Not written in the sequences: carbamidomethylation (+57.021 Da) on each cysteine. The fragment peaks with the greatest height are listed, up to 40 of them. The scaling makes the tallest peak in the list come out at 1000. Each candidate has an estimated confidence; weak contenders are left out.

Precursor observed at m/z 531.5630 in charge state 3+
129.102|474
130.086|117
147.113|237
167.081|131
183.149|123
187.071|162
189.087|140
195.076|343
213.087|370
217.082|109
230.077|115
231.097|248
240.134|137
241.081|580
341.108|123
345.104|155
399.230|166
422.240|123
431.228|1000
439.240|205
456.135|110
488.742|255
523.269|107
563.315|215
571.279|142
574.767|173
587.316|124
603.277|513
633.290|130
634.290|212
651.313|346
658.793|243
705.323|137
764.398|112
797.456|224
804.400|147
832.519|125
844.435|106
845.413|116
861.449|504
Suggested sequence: EEEGGDDPLNDM[+15.9949]KK
Confidence: 99%
Other possibilities: none in contention
Formula: C63H101N17O29S
Error: -0.0 ppm
Matched intensity: 72%
Backbone bonds with an ion: 8 of 13
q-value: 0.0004
Measured neutral mass: 1591.667 Da
Specificity: one end was not made by the enzyme
Order not shown by the fragments: G5-D6, N10-D11, M12-K13
Marked peaks: 129.102 y1-H2O, 130.086 y1-NH3, 147.113 y1, 187.071 internal-EG, 213.087 internal-DP, 230.077 internal-ND, 231.097 a2, 241.081 b2-H2O, 345.104 internal-GGDD, 399.230 y7-CH4SO 2+, 422.240 y3, 431.228 y7 2+, 488.742 y8 2+, 571.279 y11-CH4SO 2+, 574.767 y10 2+, 587.316 y5-CH4SO, 603.277 y11 2+, 634.290 y5-NH3, 651.313 y5, 658.793 y12-H2O 2+, 764.398 y6, 797.456 y7-CH4SO, 861.449 y7

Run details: Digestion: trypsin. Fragmentation type: HCD.